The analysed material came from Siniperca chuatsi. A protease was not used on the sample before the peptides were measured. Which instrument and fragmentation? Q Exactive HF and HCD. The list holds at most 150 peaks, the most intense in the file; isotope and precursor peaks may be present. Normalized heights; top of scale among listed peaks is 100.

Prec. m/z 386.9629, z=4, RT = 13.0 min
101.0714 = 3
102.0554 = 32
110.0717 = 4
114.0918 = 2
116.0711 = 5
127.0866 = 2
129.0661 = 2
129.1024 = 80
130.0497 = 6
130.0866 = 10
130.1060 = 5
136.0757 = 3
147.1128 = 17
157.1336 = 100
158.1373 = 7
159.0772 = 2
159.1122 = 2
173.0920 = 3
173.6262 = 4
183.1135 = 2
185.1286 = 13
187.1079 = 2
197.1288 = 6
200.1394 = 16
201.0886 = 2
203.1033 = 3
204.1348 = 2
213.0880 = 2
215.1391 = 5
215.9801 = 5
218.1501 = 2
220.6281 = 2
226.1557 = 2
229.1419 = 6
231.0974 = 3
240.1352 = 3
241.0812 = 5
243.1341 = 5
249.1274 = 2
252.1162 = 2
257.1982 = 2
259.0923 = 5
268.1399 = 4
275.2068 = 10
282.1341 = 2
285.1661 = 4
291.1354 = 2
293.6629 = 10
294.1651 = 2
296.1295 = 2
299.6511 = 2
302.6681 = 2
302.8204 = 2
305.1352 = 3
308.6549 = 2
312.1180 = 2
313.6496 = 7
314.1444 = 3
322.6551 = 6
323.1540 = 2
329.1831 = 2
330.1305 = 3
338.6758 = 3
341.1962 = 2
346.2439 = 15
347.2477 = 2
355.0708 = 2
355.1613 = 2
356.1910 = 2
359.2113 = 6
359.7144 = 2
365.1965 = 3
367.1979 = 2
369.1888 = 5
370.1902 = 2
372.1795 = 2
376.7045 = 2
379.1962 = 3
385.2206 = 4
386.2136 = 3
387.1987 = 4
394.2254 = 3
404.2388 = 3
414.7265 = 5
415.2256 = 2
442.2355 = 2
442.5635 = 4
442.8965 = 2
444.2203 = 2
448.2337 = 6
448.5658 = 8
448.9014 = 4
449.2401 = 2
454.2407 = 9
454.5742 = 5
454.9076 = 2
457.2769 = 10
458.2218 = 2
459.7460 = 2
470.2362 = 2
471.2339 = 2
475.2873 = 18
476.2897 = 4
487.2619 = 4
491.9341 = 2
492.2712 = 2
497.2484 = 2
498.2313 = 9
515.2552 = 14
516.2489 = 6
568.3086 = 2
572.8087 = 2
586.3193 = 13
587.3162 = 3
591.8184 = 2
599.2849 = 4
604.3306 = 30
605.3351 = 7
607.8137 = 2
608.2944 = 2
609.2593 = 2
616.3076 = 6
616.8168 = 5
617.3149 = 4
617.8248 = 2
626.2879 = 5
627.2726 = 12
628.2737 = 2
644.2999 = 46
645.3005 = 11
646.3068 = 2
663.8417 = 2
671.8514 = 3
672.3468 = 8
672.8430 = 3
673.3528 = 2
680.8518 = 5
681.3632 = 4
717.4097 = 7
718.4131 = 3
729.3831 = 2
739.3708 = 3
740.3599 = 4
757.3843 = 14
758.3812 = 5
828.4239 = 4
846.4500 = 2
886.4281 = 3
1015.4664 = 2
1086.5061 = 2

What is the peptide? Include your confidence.
AIQRTEELEEAKK
Confidence: 99%

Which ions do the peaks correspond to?
immonium Q 101.0714, immonium E 102.0554, y1-H2O+ 129.1024, y1-NH3+ 130.0866, y1-H2O+ isotope 130.1060, y1+ 147.1128, a2+ 157.1336, a2+ isotope 158.1373, internal-EA-CO 173.0920, y3++ 173.6262, b2+ 185.1286, internal-AK 200.1394, internal-EA 201.0886, internal-TE-CO 203.1033, internal-TE-H2O 213.0880, internal-EL-CO 215.1391, y4-H2O++ 229.1419, internal-TE 231.0974, internal-EE-H2O 241.0812, internal-EL 243.1341, y2-H2O+ 257.1982, internal-EE 259.0923, y2+ 275.2068, internal-QR 285.1661, y5-H2O++ 293.6629, y5-H2O++ isotope 294.1651, y5++ 302.6681, internal-EEA-H2O 312.1180, internal-EAK 329.1831, internal-EEA 330.1305, y3+ 346.2439, y3+ isotope 347.2477, y6++ 359.2113, y6++ isotope 359.7144, internal-RTE-H2O 369.1888, internal-RTE-H2O isotope 370.1902, internal-QRT 386.2136, internal-RTE 387.1987, y7-H2O++ 414.7265, y7-H2O++ isotope 415.2256, y11+++ 454.2407, y11+++ isotope 454.5742, y11+++ 2nd isotope 454.9076, y4-H2O+ 457.2769, internal-EEAK 458.2218, y4+ 475.2873, y4+ isotope 476.2897, y12+++ 491.9341, y12+++ isotope 492.2712, internal-QRTE 515.2552, y5-H2O+ 586.3193, y5+ 604.3306, y5+ isotope 605.3351, y10-H2O++ 607.8137, y11-H2O++ 671.8514, y11-NH3++ 672.3468, y11-NH3++ isotope 672.8430, y11++ 680.8518, b6-H2O+ 681.3632, y6+ 717.4097, y6+ isotope 718.4131, b7+ 828.4239, y7+ 846.4500

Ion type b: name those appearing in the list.
b2 and b7.

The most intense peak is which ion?
The ion observed at m/z 157.1336 is a2+. It represents the first 2 residues (AI), charge 1+, minus CO.

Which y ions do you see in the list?
y1, y2, y3, y4, y5, y6, y7, y11 and y12.